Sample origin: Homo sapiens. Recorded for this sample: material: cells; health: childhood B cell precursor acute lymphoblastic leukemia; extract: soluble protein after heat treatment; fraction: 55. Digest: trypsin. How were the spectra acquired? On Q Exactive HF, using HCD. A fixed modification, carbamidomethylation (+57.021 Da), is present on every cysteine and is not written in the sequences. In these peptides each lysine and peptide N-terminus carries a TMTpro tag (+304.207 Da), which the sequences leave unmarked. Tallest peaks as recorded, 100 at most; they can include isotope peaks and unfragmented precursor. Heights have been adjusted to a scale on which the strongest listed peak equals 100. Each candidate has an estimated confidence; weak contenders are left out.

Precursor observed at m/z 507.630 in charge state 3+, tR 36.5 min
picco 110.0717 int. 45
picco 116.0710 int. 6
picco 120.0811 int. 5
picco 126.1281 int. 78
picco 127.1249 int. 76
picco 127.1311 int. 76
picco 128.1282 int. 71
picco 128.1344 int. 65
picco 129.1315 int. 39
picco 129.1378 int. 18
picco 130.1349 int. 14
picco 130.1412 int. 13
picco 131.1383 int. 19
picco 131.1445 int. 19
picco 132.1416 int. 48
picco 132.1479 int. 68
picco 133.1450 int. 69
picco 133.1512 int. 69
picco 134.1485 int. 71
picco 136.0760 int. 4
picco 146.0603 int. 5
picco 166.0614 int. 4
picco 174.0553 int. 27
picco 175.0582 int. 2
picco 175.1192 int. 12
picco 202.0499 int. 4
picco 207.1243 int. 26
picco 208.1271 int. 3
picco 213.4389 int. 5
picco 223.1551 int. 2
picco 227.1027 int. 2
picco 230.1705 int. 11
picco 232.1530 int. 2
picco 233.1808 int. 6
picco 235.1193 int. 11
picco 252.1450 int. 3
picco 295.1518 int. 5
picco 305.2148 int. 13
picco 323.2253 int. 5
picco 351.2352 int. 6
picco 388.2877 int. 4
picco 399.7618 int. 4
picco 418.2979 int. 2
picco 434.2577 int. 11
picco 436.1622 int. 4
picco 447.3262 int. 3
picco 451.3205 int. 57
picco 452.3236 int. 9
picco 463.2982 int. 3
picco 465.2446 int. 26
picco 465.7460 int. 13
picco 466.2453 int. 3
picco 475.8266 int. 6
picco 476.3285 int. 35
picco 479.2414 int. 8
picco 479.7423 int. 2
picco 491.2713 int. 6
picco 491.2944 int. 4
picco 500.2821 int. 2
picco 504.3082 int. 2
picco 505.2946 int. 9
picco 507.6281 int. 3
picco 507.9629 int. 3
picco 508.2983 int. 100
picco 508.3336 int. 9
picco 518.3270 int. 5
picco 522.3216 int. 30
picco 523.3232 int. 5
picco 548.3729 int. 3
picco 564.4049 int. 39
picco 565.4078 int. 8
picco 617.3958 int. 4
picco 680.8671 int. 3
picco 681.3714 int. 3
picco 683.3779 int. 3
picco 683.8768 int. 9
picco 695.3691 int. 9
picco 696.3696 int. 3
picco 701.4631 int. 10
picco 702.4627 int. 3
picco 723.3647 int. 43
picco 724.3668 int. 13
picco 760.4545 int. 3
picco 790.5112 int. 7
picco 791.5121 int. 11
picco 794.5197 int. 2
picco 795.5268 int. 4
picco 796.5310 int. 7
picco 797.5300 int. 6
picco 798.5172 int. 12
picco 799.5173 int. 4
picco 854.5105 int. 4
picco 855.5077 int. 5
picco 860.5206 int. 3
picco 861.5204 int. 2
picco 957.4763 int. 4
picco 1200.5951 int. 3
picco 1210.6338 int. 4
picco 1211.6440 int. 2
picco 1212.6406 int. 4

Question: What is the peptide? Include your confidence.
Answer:
#1 EAW[+31.9898]PHIK (confidence 0.90)

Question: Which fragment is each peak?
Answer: 110.07 (imm(H)), 126.13 (reporter), 127.12 (reporter), 127.13 (reporter), 128.13 (reporter), 128.13 (reporter), 129.13 (reporter), 129.14 (reporter), 130.13 (reporter), 130.14 (reporter), 131.14 (reporter), 131.14 (reporter), 132.14 (reporter), 132.15 (reporter), 133.15 (reporter), 133.15 (reporter), 134.15 (reporter), 305.21 (intact tag), 351.24 (y3^2), 399.76 (y4^2), 434.26 (b1), 451.32 (y1), 452.32 (y1 iso1), 479.24 (b5^2), 479.74 (b5^2 iso1), 500.28 (y5-NH3^2), 505.29 (b2), 507.63 (precursor^3), 507.96 (precursor^3 iso1), 564.40 (y2), 565.41 (y2 iso1), 695.37 (a3), 696.37 (a3 iso1), 701.46 (y3), 702.46 (y3 iso1), 723.36 (b3), 724.37 (b3 iso1), 798.52 (y4), 799.52 (y4 iso1), 957.48 (b5)

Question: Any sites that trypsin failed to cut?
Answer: Zero missed sites.